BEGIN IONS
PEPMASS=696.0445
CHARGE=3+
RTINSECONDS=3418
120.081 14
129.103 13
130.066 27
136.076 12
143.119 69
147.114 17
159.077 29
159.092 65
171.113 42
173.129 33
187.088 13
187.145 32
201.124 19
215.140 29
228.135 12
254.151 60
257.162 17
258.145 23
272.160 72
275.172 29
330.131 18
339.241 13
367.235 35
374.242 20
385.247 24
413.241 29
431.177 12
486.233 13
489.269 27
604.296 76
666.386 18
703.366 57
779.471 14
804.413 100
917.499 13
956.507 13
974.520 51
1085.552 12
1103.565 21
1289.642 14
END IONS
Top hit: GLTLIE(+57.02)LWEGLTVDDVQK
Reliability: favoured, 75%
Precursor neutral mass: 2085.112 Da
Fragment annotation:
mz,ion
804.413,y7
604.296,y5
272.160,b3
143.119,a2
159.092,immonium W
254.151,b3-H2O
703.366,y6
974.520,y9
171.113,b2
367.235,b4-H2O
173.129,int TV-CO
187.145,int LT-CO
215.140,int LT
413.241,int LIE(+57.02)
275.172,y2
489.269,y4
385.247,b4
258.145,y2-NH3
1103.565,y10
374.242,y3
201.124,int TV
330.131,int VDD
666.386,b6-H2O
257.162,y2-H2O
147.114,y1
779.471,b7-H2O
1289.642,y11
956.507,y9-H2O
129.103,y1-H2O
917.499,y8
431.177,int TVDD
1085.552,y10-H2O
228.135,int VQ

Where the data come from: Taxon: Homo sapiens. Experimental condition: strain: Huh7; material: cells; extract: Flag immunoprecipitate, in-gel trypsin digest. Protein cleavage by trypsin. Instrument: Q Exactive HF-X; fragmentation: HCD.